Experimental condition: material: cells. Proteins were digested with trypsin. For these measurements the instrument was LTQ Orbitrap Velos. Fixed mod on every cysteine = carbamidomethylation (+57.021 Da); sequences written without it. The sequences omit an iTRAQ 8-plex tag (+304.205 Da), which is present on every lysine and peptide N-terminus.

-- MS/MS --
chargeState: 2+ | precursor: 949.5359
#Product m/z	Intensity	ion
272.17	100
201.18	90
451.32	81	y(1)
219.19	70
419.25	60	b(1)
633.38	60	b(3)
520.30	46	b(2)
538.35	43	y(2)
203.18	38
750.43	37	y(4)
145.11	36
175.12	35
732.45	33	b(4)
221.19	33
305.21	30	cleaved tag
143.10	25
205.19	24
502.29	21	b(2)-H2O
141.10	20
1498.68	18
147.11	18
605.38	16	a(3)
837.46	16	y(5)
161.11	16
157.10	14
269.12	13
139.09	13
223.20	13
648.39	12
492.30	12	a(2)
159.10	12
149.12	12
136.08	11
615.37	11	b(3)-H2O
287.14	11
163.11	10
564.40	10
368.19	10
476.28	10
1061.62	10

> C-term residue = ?
Lysine, written K.

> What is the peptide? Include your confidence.
#1 NTLVTDLSPDSK	99%

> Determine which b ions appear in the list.
b1, b2, b3 and b4.

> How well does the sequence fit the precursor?
Calculation gives m/z 949.5382, hence an error of -2.4 ppm.

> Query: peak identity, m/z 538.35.
The peak at m/z 538.35 belongs to y(2), i.e. the last 2 residues (SK), charge 1+.